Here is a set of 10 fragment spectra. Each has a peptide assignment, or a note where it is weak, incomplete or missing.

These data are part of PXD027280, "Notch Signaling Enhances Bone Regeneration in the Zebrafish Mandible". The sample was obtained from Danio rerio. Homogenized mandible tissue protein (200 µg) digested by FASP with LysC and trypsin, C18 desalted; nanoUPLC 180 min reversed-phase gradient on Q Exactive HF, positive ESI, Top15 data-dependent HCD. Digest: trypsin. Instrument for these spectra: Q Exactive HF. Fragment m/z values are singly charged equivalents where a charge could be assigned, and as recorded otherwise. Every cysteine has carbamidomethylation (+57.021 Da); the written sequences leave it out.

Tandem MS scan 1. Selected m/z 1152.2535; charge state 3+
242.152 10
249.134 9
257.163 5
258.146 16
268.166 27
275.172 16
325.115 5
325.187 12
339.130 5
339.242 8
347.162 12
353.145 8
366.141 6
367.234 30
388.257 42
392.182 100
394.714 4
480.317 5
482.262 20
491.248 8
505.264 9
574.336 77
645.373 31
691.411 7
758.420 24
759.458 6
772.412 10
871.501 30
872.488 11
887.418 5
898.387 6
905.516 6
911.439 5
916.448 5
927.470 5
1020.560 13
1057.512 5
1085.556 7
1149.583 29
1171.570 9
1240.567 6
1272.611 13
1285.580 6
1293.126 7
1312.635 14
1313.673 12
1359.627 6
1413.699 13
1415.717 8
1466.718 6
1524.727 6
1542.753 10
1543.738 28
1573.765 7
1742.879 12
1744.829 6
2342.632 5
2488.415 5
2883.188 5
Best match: DIYLPVAVPINPDGTFSIETYEDFLAWIQK
Confidence: high, 99%
Chemical formula: C164H240N34O48; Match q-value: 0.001; Observed mass: 3453.739 Da
Peak assignments: 392.18: b3+; 574.34: y4+; 388.26: y3+; 645.37: y5+; 367.23: internal PVAV; 871.50: b8+; 1149.58: y9+; 268.17: internal PVA; 275.17: y2+; 258.15: y2-NH3+; 1312.64: y10+; 1020.56: y8+; 1413.70: y11+; 325.19: internal PIN; 1742.88: y14+; 242.15: internal IQ; 1542.75: y12+; 772.41: b7+; 505.26: b4+; 1524.73: y12-H2O+; 905.52: y7+; 1466.72: y26-H2O++; 257.16: y2-H2O+

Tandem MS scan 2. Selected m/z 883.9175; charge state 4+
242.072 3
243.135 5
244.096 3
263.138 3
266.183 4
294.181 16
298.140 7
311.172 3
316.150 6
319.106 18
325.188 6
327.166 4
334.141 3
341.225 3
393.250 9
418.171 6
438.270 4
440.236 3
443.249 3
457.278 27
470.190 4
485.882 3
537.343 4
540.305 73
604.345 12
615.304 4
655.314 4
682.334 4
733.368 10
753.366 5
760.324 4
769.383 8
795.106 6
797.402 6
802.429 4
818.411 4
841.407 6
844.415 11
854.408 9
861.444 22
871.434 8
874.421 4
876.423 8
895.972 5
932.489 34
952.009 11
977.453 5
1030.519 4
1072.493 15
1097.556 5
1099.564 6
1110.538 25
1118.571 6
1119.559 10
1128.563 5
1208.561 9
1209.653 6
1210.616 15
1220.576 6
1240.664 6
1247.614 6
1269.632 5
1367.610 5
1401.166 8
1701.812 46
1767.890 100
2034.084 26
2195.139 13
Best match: TGCVDTVYVVTNDLHHEAFQQWAQEFPNVK
Confidence: fairly high, 90%
Chemical formula: C158H230N42O49S; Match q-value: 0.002; Observed mass: 3531.641 Da
Peak assignments: 932.49: y8+; 457.28: y4+; 861.44: y7+; 319.11: b3+; 604.35: y5+; 844.42: y7-NH3+; 298.14: internal VDT-H2O; 1118.57: y9+; 316.15: internal VDT; 418.17: b4+; 1269.63: y21++; 977.45: b9-H2O+; 615.30: y10-NH3++; 311.17: internal PNV

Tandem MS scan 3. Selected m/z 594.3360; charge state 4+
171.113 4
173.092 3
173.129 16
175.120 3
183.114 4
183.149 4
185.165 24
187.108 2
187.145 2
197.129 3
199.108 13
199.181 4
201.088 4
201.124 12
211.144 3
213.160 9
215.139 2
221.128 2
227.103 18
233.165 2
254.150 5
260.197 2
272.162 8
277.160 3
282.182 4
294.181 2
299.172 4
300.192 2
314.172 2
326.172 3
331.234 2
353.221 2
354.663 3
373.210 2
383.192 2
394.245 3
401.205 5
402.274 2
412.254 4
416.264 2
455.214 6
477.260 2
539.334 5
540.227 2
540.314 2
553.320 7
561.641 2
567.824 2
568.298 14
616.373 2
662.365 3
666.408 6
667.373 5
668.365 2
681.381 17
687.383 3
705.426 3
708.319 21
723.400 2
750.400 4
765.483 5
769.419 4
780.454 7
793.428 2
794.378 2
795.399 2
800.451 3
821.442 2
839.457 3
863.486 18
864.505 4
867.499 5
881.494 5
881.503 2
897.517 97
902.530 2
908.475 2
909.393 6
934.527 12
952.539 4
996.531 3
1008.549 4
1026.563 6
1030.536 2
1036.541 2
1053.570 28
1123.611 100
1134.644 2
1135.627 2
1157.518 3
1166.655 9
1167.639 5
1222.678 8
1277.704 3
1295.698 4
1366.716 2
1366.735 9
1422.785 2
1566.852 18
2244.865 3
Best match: IPVEEIVTAVTVPEPIERPSAK
Confidence: high, 99%
Chemical formula: C107H180N26O34; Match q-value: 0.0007; Observed mass: 2373.315 Da
Peak assignments: 1123.61: y10+; 897.52: y8+; 185.17: internal IV-CO; 863.49: b8-H2O+; 227.10: internal PE; 681.38: b6+; 568.30: b5+; 199.11: internal PE-CO; 934.53: b9-H2O+; 201.12: y2-NH3+; 213.16: internal IV; 272.16: internal VTA; 1222.68: y11+; 780.45: b7+; 455.21: internal PVEE; 1026.56: y9+; 254.15: internal VTA-H2O; 881.49: b8+; 952.54: b9+; 282.18: internal VTV-H2O; 171.11: internal AV; 1008.55: y9-H2O+; 183.15: a2+; 211.14: b2+; 326.17: internal PVE; 662.37: y12++; 687.38: y6+; 197.13: internal PV; 800.45: y7+; 173.09: internal TA; 1422.79: y13+; 373.21: internal TAVT; 300.19: internal VTV; 1134.64: b11-H2O+

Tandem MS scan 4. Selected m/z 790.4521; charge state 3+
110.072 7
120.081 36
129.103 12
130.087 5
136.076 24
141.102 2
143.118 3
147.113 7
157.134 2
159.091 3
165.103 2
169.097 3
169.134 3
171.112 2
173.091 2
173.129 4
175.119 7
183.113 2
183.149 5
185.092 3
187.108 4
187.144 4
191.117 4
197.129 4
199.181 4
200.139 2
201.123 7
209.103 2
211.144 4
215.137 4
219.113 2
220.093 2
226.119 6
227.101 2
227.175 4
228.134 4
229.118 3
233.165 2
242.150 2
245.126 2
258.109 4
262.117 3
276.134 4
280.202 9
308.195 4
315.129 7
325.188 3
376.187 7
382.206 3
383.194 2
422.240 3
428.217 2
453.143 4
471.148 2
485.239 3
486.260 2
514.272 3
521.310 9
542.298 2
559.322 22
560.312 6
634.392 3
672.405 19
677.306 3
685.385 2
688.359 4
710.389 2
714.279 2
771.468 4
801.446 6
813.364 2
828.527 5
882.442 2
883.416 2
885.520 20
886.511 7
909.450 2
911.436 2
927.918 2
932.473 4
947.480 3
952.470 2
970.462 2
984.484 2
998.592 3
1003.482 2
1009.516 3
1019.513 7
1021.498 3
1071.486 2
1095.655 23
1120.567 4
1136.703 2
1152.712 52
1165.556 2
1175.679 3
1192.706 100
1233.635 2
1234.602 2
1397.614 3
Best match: VSANLTVKPILITSMLQDLNAK
Confidence: fairly high, 90%
Chemical formula: C105H185N27O32S; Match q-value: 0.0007; Observed mass: 2368.334 Da
Peak assignments: 129.10: y1-H2O+; 201.12: y2-NH3+; 147.11: y1+; 1019.51: y9+; 560.31: y5+; 801.45: y7+; 130.09: y1-NH3+; 932.47: y8+; 688.36: y6+; 1120.57: y10+; 187.11: b2+; 169.10: b2-H2O+; 542.30: y5-H2O+; 1136.70: b11+; 685.39: b7+; 200.14: y2-H2O+; 1233.64: y11+

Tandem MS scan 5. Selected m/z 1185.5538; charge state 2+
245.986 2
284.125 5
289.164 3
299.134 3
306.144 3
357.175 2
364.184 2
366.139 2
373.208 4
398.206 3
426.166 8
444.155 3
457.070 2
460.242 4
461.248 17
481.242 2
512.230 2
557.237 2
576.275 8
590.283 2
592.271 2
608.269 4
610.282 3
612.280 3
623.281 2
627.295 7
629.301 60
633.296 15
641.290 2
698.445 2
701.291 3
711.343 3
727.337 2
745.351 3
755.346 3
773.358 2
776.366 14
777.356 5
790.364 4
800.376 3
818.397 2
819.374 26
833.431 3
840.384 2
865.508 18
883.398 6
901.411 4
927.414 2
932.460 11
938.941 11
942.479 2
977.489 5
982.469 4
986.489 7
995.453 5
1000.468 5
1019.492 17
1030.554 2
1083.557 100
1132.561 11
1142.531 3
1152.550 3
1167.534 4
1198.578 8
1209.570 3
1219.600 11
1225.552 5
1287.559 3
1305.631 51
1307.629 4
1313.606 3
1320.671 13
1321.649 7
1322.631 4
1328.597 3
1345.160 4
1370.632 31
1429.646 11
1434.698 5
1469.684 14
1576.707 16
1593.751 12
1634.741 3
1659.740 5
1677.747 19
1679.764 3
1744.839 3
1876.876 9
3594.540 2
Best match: TVYFDFQVGDDPPLFPNENR
Confidence: high, 99%
Chemical formula: C109H152N26O34; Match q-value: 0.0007; Observed mass: 2369.093 Da
Peak assignments: 1083.56: y9+; 629.30: y5+; 1370.63: y12+; 1576.71: b14-H2O+; 1469.68: y13+; 776.37: y6+; 426.17: internal YFD; 1198.58: y10+; 986.49: y8+; 883.40: b7-H2O+; 995.45: y17-NH3++; 1000.47: b8+; 608.27: b5-H2O+; 982.47: b8-H2O+; 790.36: y14-H2O++; 901.41: b7+; 289.16: y2+; 612.28: y5-NH3+; 745.35: a6+; 755.35: b6-H2O+; 1744.84: y15+; 1313.61: y11+; 1287.56: b11+; 773.36: b6+; 364.18: b3+

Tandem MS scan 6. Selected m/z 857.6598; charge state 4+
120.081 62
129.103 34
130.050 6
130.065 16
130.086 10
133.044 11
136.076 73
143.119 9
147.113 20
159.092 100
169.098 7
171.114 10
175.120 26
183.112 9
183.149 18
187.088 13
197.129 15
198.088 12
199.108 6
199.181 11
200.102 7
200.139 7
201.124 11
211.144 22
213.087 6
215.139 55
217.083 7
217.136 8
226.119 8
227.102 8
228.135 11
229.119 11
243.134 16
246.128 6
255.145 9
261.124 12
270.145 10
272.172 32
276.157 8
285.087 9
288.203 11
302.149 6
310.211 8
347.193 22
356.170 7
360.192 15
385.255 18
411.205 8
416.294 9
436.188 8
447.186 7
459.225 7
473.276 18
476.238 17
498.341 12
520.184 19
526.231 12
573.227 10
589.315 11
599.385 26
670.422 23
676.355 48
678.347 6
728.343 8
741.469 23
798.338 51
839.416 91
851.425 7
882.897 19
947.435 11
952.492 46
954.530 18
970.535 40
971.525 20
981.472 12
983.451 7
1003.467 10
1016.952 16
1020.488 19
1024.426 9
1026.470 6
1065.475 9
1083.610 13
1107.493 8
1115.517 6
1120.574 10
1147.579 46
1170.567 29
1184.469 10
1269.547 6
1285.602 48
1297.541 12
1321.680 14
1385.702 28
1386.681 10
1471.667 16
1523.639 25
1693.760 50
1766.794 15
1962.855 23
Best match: AFHM(+15.99)DYYHTPLMIGAAGSAYMINDAATILPR
Confidence: low, 60%
Could also be: AFHMDYYHTPLM(+15.99)IGAAGSAYMINDAATILPR, very low, 30%
These differ only in where the modification sits.
Observed mass: 3426.610 Da
Peak assignments (best match): 136.08: imm Y; 120.08: imm F; 1693.76: b14+; 970.54: y9+; 272.17: y2+; 175.12: y1+; 599.39: y5+; 1523.64: b12+; 670.42: y6+; 741.47: y7+; 882.90: b15++; 385.26: y3+; 1016.95: b19-H2O++; 1083.61: y10+; 498.34: y4+; 255.15: y2-NH3+; 1107.49: b20++; 200.10: internal GAA; 356.17: b3+

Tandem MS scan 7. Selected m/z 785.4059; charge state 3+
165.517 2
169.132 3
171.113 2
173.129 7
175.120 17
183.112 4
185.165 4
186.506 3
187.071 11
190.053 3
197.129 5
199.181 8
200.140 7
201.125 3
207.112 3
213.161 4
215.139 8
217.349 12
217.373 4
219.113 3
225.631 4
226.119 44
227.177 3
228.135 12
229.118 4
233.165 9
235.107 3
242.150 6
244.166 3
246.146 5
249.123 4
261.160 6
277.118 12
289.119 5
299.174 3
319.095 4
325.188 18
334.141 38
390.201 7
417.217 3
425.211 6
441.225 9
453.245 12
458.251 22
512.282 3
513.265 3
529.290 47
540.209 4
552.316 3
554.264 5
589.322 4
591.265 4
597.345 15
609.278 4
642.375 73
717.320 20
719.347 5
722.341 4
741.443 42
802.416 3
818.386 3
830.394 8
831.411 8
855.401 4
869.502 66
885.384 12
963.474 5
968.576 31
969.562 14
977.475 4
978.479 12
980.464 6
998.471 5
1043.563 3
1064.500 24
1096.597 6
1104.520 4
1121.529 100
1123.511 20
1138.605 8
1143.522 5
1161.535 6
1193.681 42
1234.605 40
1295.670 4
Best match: FELTCYALYPQVQVIAPWR
Confidence: high, 99%
Chemical formula: C112H164N26O28S; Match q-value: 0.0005; Observed mass: 2353.196 Da
Peak assignments: 642.38: y5+; 869.50: y7+; 529.29: y4+; 226.12: internal PQ; 741.44: y6+; 1193.68: y10+; 968.58: y8+; 458.25: y3+; 325.19: internal PQV; 175.12: y1+; 597.35: y10++; 277.12: b2+; 453.25: internal PQVQ; 228.14: internal QV; 885.38: b7+; 441.23: y3-NH3+; 215.14: internal LT; 200.14: internal QV-CO; 390.20: b3+; 1161.54: b9+; 980.46: b8-H2O+; 197.13: internal LT-H2O; 998.47: b8+; 1143.52: b9-H2O+; 185.17: internal VI-CO; 249.12: a2+; 213.16: internal VI; 552.32: internal PQVQV; 207.11: internal YA-CO; 235.11: internal YA

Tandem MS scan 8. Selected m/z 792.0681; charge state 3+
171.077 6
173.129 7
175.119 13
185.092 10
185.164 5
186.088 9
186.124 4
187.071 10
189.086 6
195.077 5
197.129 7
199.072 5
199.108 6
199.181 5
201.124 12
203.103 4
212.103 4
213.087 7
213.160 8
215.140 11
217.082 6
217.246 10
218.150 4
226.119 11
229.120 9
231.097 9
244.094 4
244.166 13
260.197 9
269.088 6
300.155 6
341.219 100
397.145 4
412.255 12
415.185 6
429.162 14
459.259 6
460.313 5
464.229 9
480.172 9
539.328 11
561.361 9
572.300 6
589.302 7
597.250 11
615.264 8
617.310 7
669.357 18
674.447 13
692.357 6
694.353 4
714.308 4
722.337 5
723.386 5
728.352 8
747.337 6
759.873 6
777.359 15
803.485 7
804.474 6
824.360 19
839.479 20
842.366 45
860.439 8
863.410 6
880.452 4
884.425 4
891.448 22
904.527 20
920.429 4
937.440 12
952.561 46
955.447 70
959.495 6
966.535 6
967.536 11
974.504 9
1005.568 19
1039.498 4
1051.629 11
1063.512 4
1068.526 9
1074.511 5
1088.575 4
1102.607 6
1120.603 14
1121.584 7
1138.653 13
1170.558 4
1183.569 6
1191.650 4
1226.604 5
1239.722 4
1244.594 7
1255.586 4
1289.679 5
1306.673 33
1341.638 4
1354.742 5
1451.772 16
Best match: ATDTHTSQIIDADTTELTTVIK
Confidence: high, 99%
Chemical formula: C100H168N26O40; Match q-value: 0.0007; Observed mass: 2373.182 Da
Peak assignments: 955.45: b9+; 842.37: b8+; 1306.67: y12+; 904.53: y8+; 824.36: b8-H2O+; 1005.57: y9+; 777.36: b15-H2O++; 1120.60: y10+; 674.45: y6+; 937.44: b9-H2O+; 1068.53: b10+; 561.36: y5+; 260.20: y2+; 803.49: y7+; 300.16: internal IDA; 415.19: internal IDAD; 1183.57: b11+; 1102.61: y10-H2O+; 460.31: y4+; 1191.65: y11+; 714.31: b7+

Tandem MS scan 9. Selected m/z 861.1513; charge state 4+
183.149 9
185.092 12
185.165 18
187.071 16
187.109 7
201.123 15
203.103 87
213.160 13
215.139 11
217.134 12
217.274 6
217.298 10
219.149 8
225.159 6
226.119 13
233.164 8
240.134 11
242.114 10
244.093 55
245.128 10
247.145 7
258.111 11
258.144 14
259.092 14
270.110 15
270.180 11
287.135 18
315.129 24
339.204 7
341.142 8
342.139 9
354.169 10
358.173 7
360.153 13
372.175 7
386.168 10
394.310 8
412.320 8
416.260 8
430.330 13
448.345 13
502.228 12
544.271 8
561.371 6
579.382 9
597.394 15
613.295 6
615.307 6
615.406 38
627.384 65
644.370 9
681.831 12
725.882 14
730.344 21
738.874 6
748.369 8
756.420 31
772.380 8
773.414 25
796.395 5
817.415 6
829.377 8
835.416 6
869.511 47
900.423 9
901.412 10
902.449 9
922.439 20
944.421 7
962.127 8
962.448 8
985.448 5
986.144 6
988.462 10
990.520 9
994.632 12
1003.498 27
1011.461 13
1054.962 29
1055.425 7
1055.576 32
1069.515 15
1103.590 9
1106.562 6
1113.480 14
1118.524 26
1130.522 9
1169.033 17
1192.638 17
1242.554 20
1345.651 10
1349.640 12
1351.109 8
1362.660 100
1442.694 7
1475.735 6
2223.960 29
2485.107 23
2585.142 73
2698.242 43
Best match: GADAATASVLTFLDSHCECNEHWLEPLLER
Confidence: high, 99%
Chemical formula: C148H225N41O50S2; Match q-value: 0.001; Observed mass: 3440.576 Da
Peak assignments: 2585.14: y20+; 627.38: y5+; 244.09: b3+; 869.51: y7+; 2698.24: y21+; 1055.58: y8+; 756.42: y6+; 1054.96: y16++; 2223.96: y17+; 315.13: b4+; 1242.55: y19++; 287.14: y2-NH3+; 1192.64: y9+; 1169.03: y18++; 258.14: internal ASV; 1011.46: y15++; 1349.64: y21++; 258.11: internal ADA; 240.13: internal ASV-H2O; 386.17: b5+; 962.13: y23+++; 358.17: a5+; 1442.69: y23++

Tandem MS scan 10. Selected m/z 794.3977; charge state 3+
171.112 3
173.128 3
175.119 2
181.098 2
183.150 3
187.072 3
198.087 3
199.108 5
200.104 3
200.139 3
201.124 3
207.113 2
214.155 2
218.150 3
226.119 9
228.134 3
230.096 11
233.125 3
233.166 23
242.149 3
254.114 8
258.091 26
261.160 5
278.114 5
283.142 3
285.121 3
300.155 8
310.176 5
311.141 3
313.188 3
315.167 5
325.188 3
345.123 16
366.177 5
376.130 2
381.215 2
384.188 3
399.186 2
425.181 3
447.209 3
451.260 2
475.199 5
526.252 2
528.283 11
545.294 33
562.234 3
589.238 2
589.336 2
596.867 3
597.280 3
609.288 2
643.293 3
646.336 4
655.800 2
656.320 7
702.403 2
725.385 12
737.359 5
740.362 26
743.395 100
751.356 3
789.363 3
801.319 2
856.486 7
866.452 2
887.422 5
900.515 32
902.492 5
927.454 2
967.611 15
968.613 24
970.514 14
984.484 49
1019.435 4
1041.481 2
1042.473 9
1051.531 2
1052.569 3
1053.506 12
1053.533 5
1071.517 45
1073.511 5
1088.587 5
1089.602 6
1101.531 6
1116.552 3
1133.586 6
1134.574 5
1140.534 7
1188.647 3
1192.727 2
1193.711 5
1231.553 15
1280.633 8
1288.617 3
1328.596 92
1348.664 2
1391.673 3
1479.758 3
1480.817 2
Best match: GSACVSVQIAQFYNIPTPTEAK
Confidence: high, 99%
Chemical formula: C105H165N27O34S; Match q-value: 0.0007; Observed mass: 2380.171 Da
Peak assignments: 743.40: y7+; 545.29: y5+; 1231.55: b12-NH3+; 970.51: y9+; 725.39: y7-H2O+; 1280.63: y11+; 300.16: internal TPT; 856.49: y8+; 1133.59: y10+; 1101.53: b11+; 315.17: y6-NH3++; 475.20: b5+; 646.34: y6+; 200.14: y2-H2O+; 325.19: internal NIP; 198.09: b3-H2O+; 425.18: internal FYN; 218.15: y2+; 1479.76: y13+; 313.19: internal QIA; 643.29: b7-H2O+; 789.36: b8+; 201.12: y2-NH3+; 1116.55: y10-NH3+; 562.23: b6+; 1391.67: y12-NH3+; 526.25: internal PTPTE; 376.13: b4+; 399.19: internal PTEA